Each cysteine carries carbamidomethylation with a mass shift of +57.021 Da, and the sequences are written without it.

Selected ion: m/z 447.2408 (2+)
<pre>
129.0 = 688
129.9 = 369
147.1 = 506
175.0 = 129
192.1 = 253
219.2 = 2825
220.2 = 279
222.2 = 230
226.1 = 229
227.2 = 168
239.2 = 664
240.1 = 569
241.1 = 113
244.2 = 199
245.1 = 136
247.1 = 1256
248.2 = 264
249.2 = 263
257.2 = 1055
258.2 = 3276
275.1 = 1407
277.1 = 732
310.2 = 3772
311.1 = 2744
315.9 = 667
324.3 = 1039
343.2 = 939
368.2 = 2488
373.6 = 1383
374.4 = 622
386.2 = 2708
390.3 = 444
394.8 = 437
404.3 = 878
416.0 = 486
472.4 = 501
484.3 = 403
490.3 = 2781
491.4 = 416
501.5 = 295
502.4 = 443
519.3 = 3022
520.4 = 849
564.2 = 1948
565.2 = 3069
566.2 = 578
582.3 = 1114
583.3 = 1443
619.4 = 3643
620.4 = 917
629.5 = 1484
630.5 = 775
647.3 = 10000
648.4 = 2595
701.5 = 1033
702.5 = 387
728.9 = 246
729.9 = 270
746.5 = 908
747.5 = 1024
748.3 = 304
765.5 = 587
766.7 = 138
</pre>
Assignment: FVKDEQK
How sure: 99%
Close rivals: none close
Mods: none; Formula: C40H64N10O13; Precursor error: +1.8 ppm; Matched intensity: 62%; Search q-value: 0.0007; Protein's organism: Bacillus subtilis; Neutral mass: 892.467 Da; Residues whose order the peaks leave open: none
Identified fragments: 147.1 y1; 219.2 a2; 247.1 b2; 257.2 y2-H2O; 258.2 y2-NH3; 275.1 y2; 310.2 b5++; 324.3 y5++; 373.6 y6++; 386.2 y3-H2O; 404.3 y3; 472.4 b4-H2O; 490.3 b4; 491.4 b4 13C; 519.3 y4; 520.4 y4 13C; 619.4 b5; 620.4 b5 13C; 647.3 y5; 648.4 y5 13C; 746.5 y6; 747.5 b6; 748.3 b6 13C

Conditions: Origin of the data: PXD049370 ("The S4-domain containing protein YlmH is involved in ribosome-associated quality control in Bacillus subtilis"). The sample comes from Bacillus subtilis subsp. subtilis str. 168. Proteins were subjected to digestion with trypsin. The spectra were recorded on Q Exactive Plus. Fragment tolerance: 0.5 m/z.